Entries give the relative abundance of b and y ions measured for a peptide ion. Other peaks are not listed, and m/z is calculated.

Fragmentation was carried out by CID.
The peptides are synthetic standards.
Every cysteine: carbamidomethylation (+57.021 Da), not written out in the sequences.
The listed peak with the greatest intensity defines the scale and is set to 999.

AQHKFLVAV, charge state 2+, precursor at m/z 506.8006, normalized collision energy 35
(189.123, 46) (y2)
(200.103, 32) (b2)
(288.192, 6) (y3)
(306.666, 1) (b5^2)
(337.162, 32) (b3)
(363.208, 9) (b6^2)
(407.253, 220) (y7^2)
(412.742, 294) (b7^2)
(448.261, 999) (b8^2)
(465.257, 10) (b4)
(471.282, 8) (y8^2)
(548.344, 8) (y5)
(612.325, 43) (b5)
(676.439, 44) (y6)
(725.409, 46) (b6)
(813.498, 113) (y7)
(824.478, 123) (b7)
(895.515, 80) (b8)

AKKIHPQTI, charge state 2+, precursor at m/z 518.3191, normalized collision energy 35
(200.139, 94) (b2)
(221.163, 2) (b4^2)
(233.150, 61) (y2)
(298.164, 1) (y5^2)
(328.234, 54) (b3)
(338.219, 4) (b6^2)
(361.208, 23) (y3)
(402.248, 147) (b7^2)
(418.753, 8) (y7^2)
(441.318, 256) (b4)
(452.772, 297) (b8^2)
(458.261, 831) (y4)
(482.801, 35) (y8^2)
(578.377, 999) (b5)
(595.320, 204) (y5)
(675.430, 15) (b6)
(708.404, 122) (y6)
(803.489, 96) (b7)
(836.499, 305) (y7)
(904.536, 4) (b8)

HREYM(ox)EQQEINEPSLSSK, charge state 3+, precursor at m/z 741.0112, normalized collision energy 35
(212.109, 1) (b3^2)
(234.145, 13) (y2)
(261.150, 1) (y5^2)
(294.167, 35) (b2)
(309.676, 1) (y6^2)
(321.177, 61) (y3)
(367.158, 30) (b5^2)
(374.198, 1) (y7^2)
(423.210, 13) (b3)
(431.679, 42) (b6^2)
(434.261, 22) (y4)
(487.761, 20) (y9^2)
(495.709, 222) (b7^2)
(521.293, 21) (y5)
(559.738, 435) (b8^2)
(586.273, 51) (b4)
(616.312, 57) (y11^2)
(618.346, 579) (y6)
(624.259, 999) (b9^2)
(680.801, 629) (b10^2)
(733.309, 43) (b5)
(747.388, 73) (y7)
(802.344, 700) (b12^2)
(818.380, 23) (y14^2)
(850.870, 22) (b13^2)
(861.431, 749) (y8)
(862.351, 307) (b6)
(894.386, 34) (b14^2)
(899.912, 8) (y15^2)
(950.928, 145) (b15^2)
(964.433, 14) (y16^2)
(974.515, 353) (y9)
(990.410, 144) (b7)
(994.444, 124) (b16^2)
(1037.960, 37) (b17^2)
(1042.484, 38) (y17^2)
(1103.558, 221) (y10)
(1118.468, 36) (b8)
(1231.616, 85) (y11)
(1247.511, 35) (b9)
(1359.675, 6) (y12)
(1360.595, 31) (b10)
(1474.638, 2) (b11)
(1488.718, 8) (y13)
(1603.681, 6) (b12)

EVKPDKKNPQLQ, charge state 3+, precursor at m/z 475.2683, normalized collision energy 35
(147.076, 252) (y1)
(229.118, 7) (b2)
(260.160, 167) (y2)
(349.198, 3) (b6^2)
(357.213, 4) (b3)
(364.208, 15) (y6^2)
(388.219, 23) (y3)
(413.245, 15) (b7^2)
(428.256, 999) (y7^2)
(454.266, 197) (b4)
(470.267, 1) (b8^2)
(485.272, 180) (y4)
(485.769, 180) (y8^2)
(518.793, 31) (b9^2)
(534.296, 293) (y9^2)
(569.293, 85) (b5)
(582.822, 55) (b10^2)
(598.343, 88) (y10^2)
(599.315, 118) (y5)
(639.364, 586) (b11^2)
(647.878, 5) (y11^2)
(697.388, 5) (b6)
(727.410, 38) (y6)
(825.483, 3) (b7)
(855.505, 2) (y7)
(939.526, 1) (b8)
(970.532, 1) (y8)
(1036.579, 1) (b9)
(1164.637, 1) (b10)

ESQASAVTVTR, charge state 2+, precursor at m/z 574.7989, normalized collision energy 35
(175.119, 31) (y1)
(217.082, 8) (b2)
(276.167, 230) (y2)
(288.179, 5) (y5^2)
(323.698, 5) (y6^2)
(345.140, 34) (b3)
(367.214, 2) (y7^2)
(375.235, 222) (y3)
(416.178, 76) (b4)
(476.283, 999) (y4)
(503.210, 54) (b5)
(510.278, 28) (y10^2)
(574.247, 3) (b6)
(575.351, 21) (y5)
(646.388, 443) (y6)
(673.315, 117) (b7)
(733.420, 566) (y7)
(774.363, 38) (b8)
(804.457, 298) (y8)
(873.431, 26) (b9)
(932.516, 35) (y9)
(974.479, 14) (b10)
(1019.548, 1) (y10)

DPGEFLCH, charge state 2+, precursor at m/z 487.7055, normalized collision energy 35
(156.077, 87) (y1)
(213.087, 158) (b2)
(270.108, 113) (b3)
(288.634, 24) (y4^2)
(316.107, 140) (y2)
(353.155, 10) (y5^2)
(381.666, 87) (y6^2)
(399.151, 508) (b4)
(429.191, 286) (y3)
(430.192, 666) (y7^2)
(546.219, 162) (b5)
(576.260, 999) (y4)
(659.304, 122) (b6)
(705.302, 164) (y5)
(762.324, 432) (y6)
(819.334, 99) (b7)
(859.377, 4) (y7)

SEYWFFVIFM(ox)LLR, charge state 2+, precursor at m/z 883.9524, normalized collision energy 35
(288.203, 156) (y2)
(380.145, 77) (b3)
(401.287, 83) (y3)
(404.741, 15) (y6^2)
(454.275, 34) (y7^2)
(548.323, 438) (y4)
(566.225, 115) (b4)
(601.344, 16) (y9^2)
(694.383, 52) (y10^2)
(695.391, 999) (y5)
(713.293, 161) (b5)
(775.915, 100) (y11^2)
(808.475, 633) (y6)
(840.436, 194) (y12^2)
(860.361, 269) (b6)
(907.543, 350) (y7)
(959.430, 226) (b7)
(1054.612, 730) (y8)
(1072.514, 430) (b8)
(1201.680, 536) (y9)
(1219.582, 250) (b9)
(1366.618, 205) (b10)
(1387.760, 154) (y10)
(1479.702, 404) (b11)
(1550.823, 28) (y11)
(1592.786, 698) (b12)

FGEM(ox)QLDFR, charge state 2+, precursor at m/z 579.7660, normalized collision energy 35
(175.119, 31) (y1)
(205.097, 49) (b2)
(322.187, 999) (y2)
(334.140, 86) (b3)
(339.682, 4) (y5^2)
(413.200, 38) (y6^2)
(437.214, 342) (y3)
(477.721, 63) (y7^2)
(481.175, 106) (b4)
(506.232, 78) (y8^2)
(550.298, 181) (y4)
(609.234, 52) (b5)
(678.357, 201) (y5)
(722.318, 83) (b6)
(825.392, 188) (y6)
(837.345, 619) (b7)
(954.435, 38) (y7)
(984.413, 36) (b8)
(1011.456, 76) (y8)